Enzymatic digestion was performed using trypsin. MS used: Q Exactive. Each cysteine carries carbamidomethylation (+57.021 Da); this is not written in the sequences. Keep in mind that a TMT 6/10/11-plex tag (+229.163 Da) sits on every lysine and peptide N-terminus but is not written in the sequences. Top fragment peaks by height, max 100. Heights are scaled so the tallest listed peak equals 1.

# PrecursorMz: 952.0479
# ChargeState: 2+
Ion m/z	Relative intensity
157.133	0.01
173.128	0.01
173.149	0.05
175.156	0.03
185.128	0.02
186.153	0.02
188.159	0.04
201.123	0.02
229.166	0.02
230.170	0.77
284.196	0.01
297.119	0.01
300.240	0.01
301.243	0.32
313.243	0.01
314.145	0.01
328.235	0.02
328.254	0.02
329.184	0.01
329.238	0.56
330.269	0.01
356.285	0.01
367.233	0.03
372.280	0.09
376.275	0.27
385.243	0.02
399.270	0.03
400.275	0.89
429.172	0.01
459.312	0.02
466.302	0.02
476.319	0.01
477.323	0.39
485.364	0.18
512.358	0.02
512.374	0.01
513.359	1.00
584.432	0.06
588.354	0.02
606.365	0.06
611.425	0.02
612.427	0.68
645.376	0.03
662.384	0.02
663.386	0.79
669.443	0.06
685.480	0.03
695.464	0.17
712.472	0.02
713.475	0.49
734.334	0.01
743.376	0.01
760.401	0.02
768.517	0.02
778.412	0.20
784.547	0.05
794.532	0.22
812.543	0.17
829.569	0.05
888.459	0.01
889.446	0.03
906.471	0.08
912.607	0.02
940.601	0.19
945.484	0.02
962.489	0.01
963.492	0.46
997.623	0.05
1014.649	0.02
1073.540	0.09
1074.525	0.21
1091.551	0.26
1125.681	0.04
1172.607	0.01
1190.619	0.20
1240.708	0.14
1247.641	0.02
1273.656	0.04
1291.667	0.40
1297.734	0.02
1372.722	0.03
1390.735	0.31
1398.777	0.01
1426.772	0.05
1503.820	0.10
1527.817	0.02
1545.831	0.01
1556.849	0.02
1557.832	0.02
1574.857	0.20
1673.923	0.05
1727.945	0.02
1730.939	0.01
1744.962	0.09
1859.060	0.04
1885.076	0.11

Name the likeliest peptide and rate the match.
VAIVTVQGQDGETK, probability 99%

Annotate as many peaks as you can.
157.133 = internal-AI-CO; 173.128 = internal-VT-CO; 185.128 = internal-AI; 201.123 = internal-VT; 230.170 = whole tag; 284.196 = internal-AIV; 301.243 = a(1); 314.145 = internal-QGQ; 329.184 = internal-TVQ; 329.238 = b(1); 372.280 = a(2); 376.275 = y(1); 385.243 = internal-AIVT; 400.275 = b(2); 429.172 = internal-QGQD; 459.312 = y(2)-H2O; 477.323 = y(2); 485.364 = a(3); 513.359 = b(3); 584.432 = a(4); 588.354 = y(3)-H2O; 606.365 = y(3); 612.427 = b(4); 645.376 = y(4)-H2O; 663.386 = y(4); 685.480 = a(5); 695.464 = b(5)-H2O; 713.475 = b(5); 760.401 = y(5)-H2O; 778.412 = y(5); 784.547 = a(6); 794.532 = b(6)-H2O; 812.543 = b(6); 888.459 = y(6)-H2O; 889.446 = y(6)-NH3; 906.471 = y(6); 912.607 = a(7); 940.601 = b(7); 945.484 = y(7)-H2O; 963.492 = y(7); 997.623 = b(8); 1073.540 = y(8)-H2O; 1074.525 = y(8)-NH3; 1091.551 = y(8); 1125.681 = b(9); 1172.607 = y(9)-H2O; 1190.619 = y(9); 1240.708 = b(10); 1273.656 = y(10)-H2O; 1291.667 = y(10); 1297.734 = b(11); 1372.722 = y(11)-H2O; 1390.735 = y(11); 1398.777 = a(12); 1426.772 = b(12); 1503.820 = y(12); 1527.817 = b(13); 1556.849 = y(13)-H2O; 1557.832 = y(13)-NH3; 1574.857 = y(13)

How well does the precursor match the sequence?
The m/z calculates to 952.0487, so the error is -0.8 ppm.

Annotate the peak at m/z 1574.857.
The signal at m/z 1574.857 corresponds to y(13), namely the last 13 residues (AIVTVQGQDGETK), charge 1+.

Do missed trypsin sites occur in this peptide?
Count: 0.